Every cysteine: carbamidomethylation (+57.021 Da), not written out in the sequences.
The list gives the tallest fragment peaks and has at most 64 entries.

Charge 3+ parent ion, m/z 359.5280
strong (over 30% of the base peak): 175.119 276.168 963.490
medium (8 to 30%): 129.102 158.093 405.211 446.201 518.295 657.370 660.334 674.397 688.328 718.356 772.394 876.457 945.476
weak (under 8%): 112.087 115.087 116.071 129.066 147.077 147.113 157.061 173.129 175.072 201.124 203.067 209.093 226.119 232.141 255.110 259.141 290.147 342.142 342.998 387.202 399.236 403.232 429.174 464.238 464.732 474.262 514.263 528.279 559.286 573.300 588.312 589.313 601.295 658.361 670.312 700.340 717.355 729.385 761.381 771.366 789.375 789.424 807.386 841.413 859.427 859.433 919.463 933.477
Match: LSSDRLETR
Conf.: confident, 99%
Chemical formula: C43H77N15O17; Calculated mass: 1075.5622 Da; Error: -0.0 ppm; Explained intensity: 68%; Protein's organism: Mus musculus; Precursor neutral mass: 1075.562 Da
Labelled peaks: 112.087 [R-NH3 immonium]; 147.077 [SS-CO internal]; 157.061 [SS-H2O internal]; 158.093 [y1-NH3]; 173.129 [a2]; 175.072 [SS internal]; 175.119 [y1]; 201.124 [b2]; 203.067 [SD internal]; 259.141 [y2-NH3]; 276.168 [y2]; 387.202 [y3-H2O]; 399.236 [RLE internal]; 405.211 [y3]; 446.201 [SSDR internal]; 514.263 [DRLE internal]; 518.295 [y4]; 559.286 [b5]; 657.370 [y5-NH3]; 674.397 [y5]; 772.394 [y6-NH3]; 789.424 [y6]; 859.427 [y7-NH3]; 876.457 [y7]; 945.476 [y8-H2O]; 963.490 [y8]

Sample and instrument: The study's record names Homo sapiens and Mus musculus. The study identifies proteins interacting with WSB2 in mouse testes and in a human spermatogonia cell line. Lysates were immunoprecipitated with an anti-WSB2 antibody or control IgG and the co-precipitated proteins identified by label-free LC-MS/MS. Conditions of this sample: material: testis lysate; treatment: control IgG pull-down. Proteolytic enzyme: trypsin. Instrument = Orbitrap Fusion Lumos. Where isotope peaks gave a fragment's charge, it was converted to its singly charged m/z.